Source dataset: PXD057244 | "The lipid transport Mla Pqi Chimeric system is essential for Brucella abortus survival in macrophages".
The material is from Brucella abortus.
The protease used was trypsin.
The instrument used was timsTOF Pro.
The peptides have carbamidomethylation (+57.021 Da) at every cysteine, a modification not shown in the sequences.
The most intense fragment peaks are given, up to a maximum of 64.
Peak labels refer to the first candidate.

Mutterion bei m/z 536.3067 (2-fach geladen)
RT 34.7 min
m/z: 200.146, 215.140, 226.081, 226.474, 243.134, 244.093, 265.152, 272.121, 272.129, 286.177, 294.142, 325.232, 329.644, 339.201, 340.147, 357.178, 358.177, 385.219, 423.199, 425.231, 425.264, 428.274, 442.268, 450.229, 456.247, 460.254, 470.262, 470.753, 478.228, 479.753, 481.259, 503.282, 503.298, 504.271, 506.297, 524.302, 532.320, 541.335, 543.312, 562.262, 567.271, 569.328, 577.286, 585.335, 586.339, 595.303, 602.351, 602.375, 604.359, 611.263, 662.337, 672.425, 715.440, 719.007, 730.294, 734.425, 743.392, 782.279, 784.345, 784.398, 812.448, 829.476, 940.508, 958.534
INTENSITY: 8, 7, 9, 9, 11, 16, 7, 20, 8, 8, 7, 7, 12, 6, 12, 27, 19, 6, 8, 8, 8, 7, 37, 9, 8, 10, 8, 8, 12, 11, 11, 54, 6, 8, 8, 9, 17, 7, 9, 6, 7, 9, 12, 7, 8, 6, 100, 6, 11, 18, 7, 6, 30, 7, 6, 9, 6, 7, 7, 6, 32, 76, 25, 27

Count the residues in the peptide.
10 residues long.

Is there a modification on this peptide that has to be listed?
Modifications to report: none.

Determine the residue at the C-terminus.
The residue is lysine (K).

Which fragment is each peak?
503.282 -> y5, 602.351 -> y6 +V, 715.440 -> y7 +I, 829.476 -> y8 +N, 243.134 -> b2 +LE, 357.178 -> b3 +N, 470.262 -> b4 +I, 569.328 -> b5 +V, 812.448 -> y8-17, 940.508 -> y9-18, 470.753 -> y9-18^2, 340.147 -> b3-17, 215.140 -> a2, 442.268 -> a4, 541.335 -> a5, 226.081 -> int EN-18, 244.093 -> int EN, 456.247 -> int ENIV

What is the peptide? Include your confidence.
LENIVGDLAK
Posterior probability: 99%

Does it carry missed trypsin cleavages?
The peptide contains none.

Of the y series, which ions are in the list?
y5, y6, y7 and y8.

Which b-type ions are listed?
b2, b3, b4 and b5.

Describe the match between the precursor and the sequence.
The calculated m/z is 536.3059, so the error is +1.6 ppm.